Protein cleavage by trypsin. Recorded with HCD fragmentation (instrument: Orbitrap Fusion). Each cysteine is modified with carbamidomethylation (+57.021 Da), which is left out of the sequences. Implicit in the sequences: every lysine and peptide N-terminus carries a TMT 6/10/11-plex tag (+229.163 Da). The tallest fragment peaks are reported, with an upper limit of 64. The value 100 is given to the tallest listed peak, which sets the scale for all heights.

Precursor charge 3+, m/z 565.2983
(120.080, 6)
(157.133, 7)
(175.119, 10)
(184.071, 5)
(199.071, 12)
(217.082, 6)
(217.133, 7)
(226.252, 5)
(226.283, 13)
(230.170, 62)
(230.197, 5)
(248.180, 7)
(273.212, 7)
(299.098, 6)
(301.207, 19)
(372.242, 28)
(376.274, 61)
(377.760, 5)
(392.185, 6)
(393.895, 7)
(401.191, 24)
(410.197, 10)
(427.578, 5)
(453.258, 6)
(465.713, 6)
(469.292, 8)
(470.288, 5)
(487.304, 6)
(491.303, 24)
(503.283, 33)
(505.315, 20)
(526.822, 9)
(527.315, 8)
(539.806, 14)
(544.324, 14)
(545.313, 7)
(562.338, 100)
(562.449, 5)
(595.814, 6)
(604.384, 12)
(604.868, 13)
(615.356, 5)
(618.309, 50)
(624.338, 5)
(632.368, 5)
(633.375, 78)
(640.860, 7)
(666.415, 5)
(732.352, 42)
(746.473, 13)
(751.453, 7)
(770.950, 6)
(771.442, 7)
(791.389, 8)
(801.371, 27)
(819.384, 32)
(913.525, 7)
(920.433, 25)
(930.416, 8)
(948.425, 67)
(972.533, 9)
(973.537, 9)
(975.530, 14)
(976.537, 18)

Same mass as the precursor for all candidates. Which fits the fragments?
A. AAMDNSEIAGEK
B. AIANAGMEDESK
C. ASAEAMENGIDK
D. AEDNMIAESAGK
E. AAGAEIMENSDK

A.

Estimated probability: 99%
Annotated peaks: 199.071 is SE-H2O internal, 217.082 is SE internal, 230.170 is cleaved tag, 273.212 is a(1), 301.207 is b(1), 372.242 is b(2), 376.274 is y(1), 487.304 is y(2)-H2O, 503.283 is b(3), 505.315 is y(2), 544.324 is y(3)-H2O, 545.313 is y(3)-NH3, 562.338 is y(3), 618.309 is b(4), 633.375 is y(4), 732.352 is b(5), 791.389 is a(6), 801.371 is b(6)-H2O, 819.384 is b(6), 920.433 is a(7), 930.416 is b(7)-H2O, 948.425 is b(7)